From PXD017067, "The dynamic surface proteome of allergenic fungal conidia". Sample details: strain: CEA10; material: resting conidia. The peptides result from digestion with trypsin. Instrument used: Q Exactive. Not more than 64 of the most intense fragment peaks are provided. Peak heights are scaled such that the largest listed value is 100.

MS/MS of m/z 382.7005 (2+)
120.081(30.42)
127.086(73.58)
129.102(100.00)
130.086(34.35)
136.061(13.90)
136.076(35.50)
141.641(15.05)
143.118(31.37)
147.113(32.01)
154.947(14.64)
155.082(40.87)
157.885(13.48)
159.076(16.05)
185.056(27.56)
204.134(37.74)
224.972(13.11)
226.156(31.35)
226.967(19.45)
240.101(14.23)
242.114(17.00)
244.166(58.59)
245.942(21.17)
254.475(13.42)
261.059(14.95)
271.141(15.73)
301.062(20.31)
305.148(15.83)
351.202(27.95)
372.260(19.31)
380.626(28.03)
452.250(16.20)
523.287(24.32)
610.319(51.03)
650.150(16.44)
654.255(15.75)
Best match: GPSATFGK 99%
Calculated mass: 763.3865 Da
Precursor error: -0.0 ppm
Matched intensity: 50%
Protein match: Cell wall protein, putative (AFUA_5G08180, Q4WUE6)
Precursor neutral mass: 763.386 Da
Ion assignments: y1-H2O at 129.102, a2 at 127.086, y6 at 610.319, b2 at 155.082, y2 at 204.134, y1-NH3 at 130.086, y1 at 147.113, F immonium at 120.081, y3 at 351.202, y5 at 523.287, b3 at 242.114, y4 at 452.250